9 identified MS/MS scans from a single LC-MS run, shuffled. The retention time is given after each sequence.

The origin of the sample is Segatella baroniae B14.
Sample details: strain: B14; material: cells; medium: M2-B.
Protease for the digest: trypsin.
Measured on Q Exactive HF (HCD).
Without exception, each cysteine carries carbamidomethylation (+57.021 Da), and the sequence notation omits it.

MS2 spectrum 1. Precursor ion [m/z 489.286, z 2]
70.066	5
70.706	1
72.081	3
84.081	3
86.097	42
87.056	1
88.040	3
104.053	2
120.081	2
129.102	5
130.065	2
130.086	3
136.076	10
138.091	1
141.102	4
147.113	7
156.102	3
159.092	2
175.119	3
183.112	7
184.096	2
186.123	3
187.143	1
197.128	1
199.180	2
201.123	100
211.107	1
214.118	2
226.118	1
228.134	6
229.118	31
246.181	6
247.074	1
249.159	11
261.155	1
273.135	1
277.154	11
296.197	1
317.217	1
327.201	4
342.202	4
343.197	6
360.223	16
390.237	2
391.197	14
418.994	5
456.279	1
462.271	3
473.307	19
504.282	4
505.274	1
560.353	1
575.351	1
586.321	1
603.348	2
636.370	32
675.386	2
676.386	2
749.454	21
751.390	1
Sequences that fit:
- DLLYINVK (prob. 0.99)
Peak labels: y1 147.113 | y2 246.181 | y3 360.223 | y4 473.307 | y5 636.370 | y6 749.454 | b2 229.118 | b3 342.202 | y1-18 129.102 | y1-17 130.086 | y3-17 343.197 | y4-17 456.279 | b2-18 211.107 | a1 88.040 | a2 201.123 | internal-NV-28 186.123 | internal-NV 214.118 | internal-IN 228.134 | internal-LY-28 249.159 | internal-LY 277.154 | internal-INV 327.201 | internal-LLY 390.237 | internal-YIN 391.197 | internal-LYIN 504.282 | imm(V) 72.081 | imm(K-17) 84.081 | imm(L/I) 86.097 | imm(N) 87.056 | imm(Y) 136.076
Eluted at 64.5 min

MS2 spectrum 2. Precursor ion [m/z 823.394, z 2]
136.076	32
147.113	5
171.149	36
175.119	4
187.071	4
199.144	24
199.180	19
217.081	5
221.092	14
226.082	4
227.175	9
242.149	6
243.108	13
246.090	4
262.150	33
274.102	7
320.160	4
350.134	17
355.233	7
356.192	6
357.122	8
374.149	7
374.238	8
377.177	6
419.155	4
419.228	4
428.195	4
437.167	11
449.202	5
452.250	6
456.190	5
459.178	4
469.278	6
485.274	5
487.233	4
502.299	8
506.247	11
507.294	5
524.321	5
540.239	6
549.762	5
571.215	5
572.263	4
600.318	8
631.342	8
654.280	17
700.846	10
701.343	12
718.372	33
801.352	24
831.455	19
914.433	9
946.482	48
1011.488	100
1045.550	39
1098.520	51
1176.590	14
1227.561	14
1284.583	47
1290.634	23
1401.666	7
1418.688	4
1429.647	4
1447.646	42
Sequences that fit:
- VVYGESPLFNYDSR (prob. 0.99)
Peak labels: y1 175.119 | y2 262.150 | y3 377.177 | y4 540.239 | y5 654.280 | y6 801.352 | y7 914.433 | y8 1011.488 | y8^2 506.247 | y9 1098.520 | y9^2 549.762 | y10 1227.561 | y11 1284.583 | y12 1447.646 | b2 199.144 | b4 419.228 | y12-18 1429.647 | a2 171.149 | internal-GE 187.071 | internal-ES 217.081 | internal-YG 221.092 | internal-GES 274.102 | internal-VYG 320.160 | internal-YGE 350.134 | internal-YGES 437.167 | internal-VYGE 449.202 | imm(Y) 136.076
Apparently also in the isolation window: LLQNMVDISEQNIK (2+), giving y1 147.113 | b2 227.175 | b3 355.233 | y3 374.238 | b4 469.278 | y4 502.299 | b5 600.318 | y5 631.342 | y6 718.372 | y7 831.455 | y8 946.482 | y9 1045.550 | y10 1176.590 | y11 1290.634 | y12 1418.688
Eluted at 64.5 min

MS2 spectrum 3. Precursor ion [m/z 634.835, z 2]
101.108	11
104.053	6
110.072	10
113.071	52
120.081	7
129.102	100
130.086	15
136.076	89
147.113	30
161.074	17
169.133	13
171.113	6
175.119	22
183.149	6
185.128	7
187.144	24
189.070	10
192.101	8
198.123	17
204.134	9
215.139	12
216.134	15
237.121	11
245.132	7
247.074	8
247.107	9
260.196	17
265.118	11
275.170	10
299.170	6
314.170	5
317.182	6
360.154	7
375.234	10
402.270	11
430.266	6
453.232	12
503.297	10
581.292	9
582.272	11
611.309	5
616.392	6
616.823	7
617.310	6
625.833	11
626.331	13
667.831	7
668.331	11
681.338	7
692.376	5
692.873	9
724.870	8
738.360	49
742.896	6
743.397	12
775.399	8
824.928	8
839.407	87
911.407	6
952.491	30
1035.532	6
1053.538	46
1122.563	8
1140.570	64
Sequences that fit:
- KSTITGVEMFR (prob. 0.99)
Peak labels: y1 175.119 | y3 453.232 | y4 582.272 | y5 681.338 | y6 738.360 | y7 839.407 | y8 952.491 | y9 1053.538 | y10 1140.570 | b2 216.134 | b3 317.182 | b4 430.266 | y9-18 1035.532 | y10-18 1122.563 | b2-18 198.123 | b3-18 299.170 | a1 101.108 | a4 402.270 | prec-18^2 625.833 | internal-TI-28 187.144 | internal-TI 215.139 | imm(M) 104.053 | imm(F) 120.081 | prec-18^2 M+1 626.331
Eluted at 53.4 min

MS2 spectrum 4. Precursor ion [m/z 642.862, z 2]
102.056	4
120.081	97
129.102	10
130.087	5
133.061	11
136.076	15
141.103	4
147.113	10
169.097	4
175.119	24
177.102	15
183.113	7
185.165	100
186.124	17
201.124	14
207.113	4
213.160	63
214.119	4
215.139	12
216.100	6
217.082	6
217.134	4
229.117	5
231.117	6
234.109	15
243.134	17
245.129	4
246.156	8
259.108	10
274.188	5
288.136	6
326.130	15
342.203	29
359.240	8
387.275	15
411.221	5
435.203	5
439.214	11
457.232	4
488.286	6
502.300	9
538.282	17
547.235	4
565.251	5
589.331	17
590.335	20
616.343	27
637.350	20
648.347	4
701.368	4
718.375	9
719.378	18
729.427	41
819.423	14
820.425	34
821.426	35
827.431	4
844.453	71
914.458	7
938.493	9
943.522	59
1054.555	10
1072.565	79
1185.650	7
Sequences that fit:
- VLEVDLNDLVR (prob. 0.99)
Peak labels: y1 175.119 | y2 274.188 | y3 387.275 | y4 502.300 | y5 616.343 | y6 729.427 | y7 844.453 | y8 943.522 | y9 1072.565 | y10 1185.650 | b2 213.160 | b3 342.203 | y7-17 827.431 | y9-18 1054.555 | a2 185.165 | internal-EV-28 201.124 | internal-LE-28 215.139 | internal-EV 229.117 | internal-LE 243.134 | internal-LEVD 457.232 | imm(E) 102.056
Eluted at 73.4 min

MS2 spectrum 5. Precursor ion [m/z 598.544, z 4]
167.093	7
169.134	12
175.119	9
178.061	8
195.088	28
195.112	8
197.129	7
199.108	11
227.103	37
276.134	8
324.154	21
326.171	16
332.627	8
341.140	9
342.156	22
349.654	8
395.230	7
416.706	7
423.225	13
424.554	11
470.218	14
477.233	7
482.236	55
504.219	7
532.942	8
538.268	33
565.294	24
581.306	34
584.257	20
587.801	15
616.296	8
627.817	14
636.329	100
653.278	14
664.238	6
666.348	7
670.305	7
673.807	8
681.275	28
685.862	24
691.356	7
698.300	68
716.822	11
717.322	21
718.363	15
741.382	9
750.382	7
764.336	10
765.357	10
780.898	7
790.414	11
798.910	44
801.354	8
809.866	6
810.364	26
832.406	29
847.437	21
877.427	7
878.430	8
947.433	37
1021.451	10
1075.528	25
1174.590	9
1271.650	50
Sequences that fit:
- GHFQNNPPEVPVKDNHVGSYR (prob. 0.99)
Peak labels: y1 175.119 | y4 482.236 | y5 581.306 | y6 718.363 | y7 832.406 | y7^2 416.706 | y8 947.433 | y9 1075.528 | y9^2 538.268 | y10 1174.590 | y10^2 587.801 | y11 1271.650 | y11^2 636.329 | y11^3 424.554 | y12^2 685.862 | y13^2 750.382 | y14^2 798.910 | y14^3 532.942 | y15^2 847.437 | y15^3 565.294 | b2 195.088 | b3 342.156 | b4 470.218 | b5 584.257 | b6 698.300 | b6^2 349.654 | b9 1021.451 | y11-17^2 627.817 | y13-18^2 741.382 | b6-17 681.275 | b6-17^2 341.140 | a2 167.093 | a6 670.305 | internal-VP-28 169.134 | internal-PP 195.112 | internal-VP 197.129 | internal-PE-28 199.108 | internal-PE 227.103 | internal-FQ 276.134 | internal-PPE 324.154 | internal-PEV 326.171 | internal-PPEV 423.225 | internal-FQNN 504.219 | internal-PVKDNH 691.356
Eluted at 42.1 min

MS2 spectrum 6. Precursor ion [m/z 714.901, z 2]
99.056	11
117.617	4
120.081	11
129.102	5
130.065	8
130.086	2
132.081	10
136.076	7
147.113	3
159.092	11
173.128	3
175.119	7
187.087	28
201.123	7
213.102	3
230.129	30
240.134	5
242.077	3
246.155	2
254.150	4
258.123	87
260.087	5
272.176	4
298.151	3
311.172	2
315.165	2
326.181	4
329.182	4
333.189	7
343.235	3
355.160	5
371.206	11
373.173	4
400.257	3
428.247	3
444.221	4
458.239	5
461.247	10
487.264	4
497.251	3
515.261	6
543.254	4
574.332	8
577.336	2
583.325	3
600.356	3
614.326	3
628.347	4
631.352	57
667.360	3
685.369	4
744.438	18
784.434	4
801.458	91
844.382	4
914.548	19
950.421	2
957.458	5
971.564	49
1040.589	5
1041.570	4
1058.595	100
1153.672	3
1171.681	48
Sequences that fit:
- AWLSGLGIGIQSAR (prob. 0.99)
Peak labels: y1 175.119 | y2 246.155 | y3 333.189 | y4 461.247 | y5 574.332 | y6 631.352 | y7 744.438 | y8 801.458 | y9 914.548 | y10 971.564 | y11 1058.595 | y12 1171.681 | b2 258.123 | b3 371.206 | b4 458.239 | b5 515.261 | b6 628.347 | b7 685.369 | y4-17 444.221 | y6-17 614.326 | y8-17 784.434 | y11-18 1040.589 | y11-17 1041.570 | y12-18 1153.672 | y12-18^2 577.336 | b5-18 497.251 | b7-18 667.360 | a2 230.129 | a5 487.264 | internal-LS-28 173.128 | internal-LS 201.123 | internal-IQS-18 311.172 | internal-SGLG 315.165 | internal-IQS 329.182 | imm(W) 159.092
Eluted at 75.3 min

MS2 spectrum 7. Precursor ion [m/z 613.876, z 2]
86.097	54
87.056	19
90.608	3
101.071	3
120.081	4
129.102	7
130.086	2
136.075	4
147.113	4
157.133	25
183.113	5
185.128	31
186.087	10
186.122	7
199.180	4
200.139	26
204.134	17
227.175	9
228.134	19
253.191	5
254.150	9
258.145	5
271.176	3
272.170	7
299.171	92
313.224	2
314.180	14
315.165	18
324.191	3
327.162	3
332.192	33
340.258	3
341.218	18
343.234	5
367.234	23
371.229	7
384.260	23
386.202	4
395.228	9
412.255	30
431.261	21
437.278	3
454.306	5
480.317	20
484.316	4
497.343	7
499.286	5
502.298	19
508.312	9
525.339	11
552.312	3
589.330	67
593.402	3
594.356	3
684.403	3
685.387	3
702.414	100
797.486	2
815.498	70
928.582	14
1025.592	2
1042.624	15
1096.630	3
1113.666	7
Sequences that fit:
- LANLLLSAVQGK (prob. 0.99)
Peak labels: y1 147.113 | y2 204.134 | y3 332.192 | y4 431.261 | y5 502.298 | y6 589.330 | y7 702.414 | y8 815.498 | y9 928.582 | y10 1042.624 | y11 1113.666 | b2 185.128 | b3 299.171 | b4 412.255 | b5 525.339 | y1-18 129.102 | y1-17 130.086 | y2-18 186.122 | y3-18 314.180 | y3-17 315.165 | y7-18 684.403 | y7-17 685.387 | y8-18 797.486 | y10-17 1025.592 | y11-17 1096.630 | b4-17 395.228 | b5-17 508.312 | a2 157.133 | a3 271.176 | a4 384.260 | a5 497.343 | internal-AN 186.087 | internal-LL-28 199.180 | internal-NL-28 200.139 | internal-LL 227.175 | internal-NL 228.134 | internal-SAV 258.145 | internal-LLL 340.258 | internal-NLL 341.218 | internal-LSAV 371.229 | internal-SAVQ 386.202 | imm(L/I) 86.097 | imm(N) 87.056 | imm(Q) 101.071
Eluted at 71.4 min

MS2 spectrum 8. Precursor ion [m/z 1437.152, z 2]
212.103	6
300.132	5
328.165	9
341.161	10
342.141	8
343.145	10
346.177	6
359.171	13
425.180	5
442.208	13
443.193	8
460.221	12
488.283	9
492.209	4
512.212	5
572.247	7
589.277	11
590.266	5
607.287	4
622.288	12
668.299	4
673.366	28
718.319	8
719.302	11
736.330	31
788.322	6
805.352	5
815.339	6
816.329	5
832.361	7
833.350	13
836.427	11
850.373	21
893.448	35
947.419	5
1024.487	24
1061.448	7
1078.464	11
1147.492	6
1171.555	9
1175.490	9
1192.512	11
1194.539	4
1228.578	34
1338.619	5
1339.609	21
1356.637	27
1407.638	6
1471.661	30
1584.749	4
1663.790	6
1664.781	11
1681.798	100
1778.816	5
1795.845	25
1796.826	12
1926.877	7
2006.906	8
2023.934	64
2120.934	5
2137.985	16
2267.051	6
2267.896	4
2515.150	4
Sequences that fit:
- NPFTFENPMNPIDQGFMGYGQNVQK (prob. 0.99)
Peak labels: y4 488.283 | y6 673.366 | y7 836.427 | y8 893.448 | y9 1024.487 | y10 1171.555 | y11 1228.578 | y12 1356.637 | y13 1471.661 | y14 1584.749 | y15 1681.798 | y16 1795.845 | y17 1926.877 | y18 2023.934 | y19 2137.985 | y22 2515.150 | b2 212.103 | b3 359.171 | b4 460.221 | b5 607.287 | b6 736.330 | b7 850.373 | b8 947.419 | b9 1078.464 | b10 1192.512 | y12-17 1339.609 | y15-18 1663.790 | y15-17 1664.781 | y16-17 1778.816 | y18-17 2006.906 | y19-17 2120.934 | b3-18 341.161 | b3-17 342.141 | b4-18 442.208 | b4-17 443.193 | b5-18 589.277 | b5-17 590.266 | b6-18 718.319 | b6-17 719.302 | b7-18 832.361 | b7-17 833.350 | b9-17 1061.448 | b10-17 1175.490 | internal-GQN 300.132 | internal-PFT-18 328.165 | internal-NPM 343.145 | internal-PFT 346.177 | internal-TFEN 492.209 | internal-PFTFE 622.288
Eluted at 81.4 min

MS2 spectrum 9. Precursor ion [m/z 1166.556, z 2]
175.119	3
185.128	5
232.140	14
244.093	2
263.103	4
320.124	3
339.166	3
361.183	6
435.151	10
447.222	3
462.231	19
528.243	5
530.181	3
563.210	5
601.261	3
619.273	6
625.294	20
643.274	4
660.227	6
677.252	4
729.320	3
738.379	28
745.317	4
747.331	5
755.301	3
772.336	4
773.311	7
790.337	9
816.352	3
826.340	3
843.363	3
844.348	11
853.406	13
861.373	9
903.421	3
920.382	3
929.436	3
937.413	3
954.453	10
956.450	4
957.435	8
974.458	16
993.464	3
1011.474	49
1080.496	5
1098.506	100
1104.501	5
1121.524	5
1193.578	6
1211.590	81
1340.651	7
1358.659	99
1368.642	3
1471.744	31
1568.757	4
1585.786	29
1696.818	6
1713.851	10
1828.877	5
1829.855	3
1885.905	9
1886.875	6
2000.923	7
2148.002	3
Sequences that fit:
- AIFDGDQNLFLSGTDLYTEGR (prob. 0.99)
Peak labels: y1 175.119 | y2 232.140 | y3 361.183 | y4 462.231 | y5 625.294 | y6 738.379 | y7 853.406 | y8 954.453 | y9 1011.474 | y10 1098.506 | y11 1211.590 | y12 1358.659 | y13 1471.744 | y14 1585.786 | y15 1713.851 | y16 1828.877 | y17 1885.905 | y18 2000.923 | y19 2148.002 | b2 185.128 | b4 447.222 | b6 619.273 | b7 747.331 | b8 861.373 | b9 974.458 | b10 1121.524 | y9-18 993.464 | y10-18 1080.496 | y11-18 1193.578 | y12-18 1340.651 | y14-17 1568.757 | y15-17 1696.818 | b6-18 601.261 | b7-18 729.320 | b8-18 843.363 | b8-17 844.348 | b9-18 956.450 | b9-17 957.435 | b10-17 1104.501 | internal-DQ 244.093 | internal-FD 263.103 | internal-FDG 320.124 | internal-FDGD 435.151
Eluted at 79.6 min